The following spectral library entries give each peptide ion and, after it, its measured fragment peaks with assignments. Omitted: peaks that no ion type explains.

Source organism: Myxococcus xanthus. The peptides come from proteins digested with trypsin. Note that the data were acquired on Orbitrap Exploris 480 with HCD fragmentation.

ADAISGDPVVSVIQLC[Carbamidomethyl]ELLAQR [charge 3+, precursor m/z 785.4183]
[
[258.109 79.05] "b3"
[303.178 14.47] "y2"
[343.198 31.30] "a4"
[371.192 32.35] "b4"
[374.214 74.12] "y3"
[487.298 48.10] "y4"
[600.385 27.44] "y5"
[630.280 16.80] "b7"
[729.427 43.87] "y6"
[826.400 23.03] "b9"
[889.455 100.00] "y7"
[925.463 21.98] "b10"
[1002.544 79.15] "y8"
[1012.509 23.32] "b11"
[1093.549 17.72] "b12-H2O"
[1111.559 18.21] "b12"
[1130.601 72.90] "y9"
[1243.696 46.78] "y10"
[1429.788 40.36] "y12"
]
Confidence: secure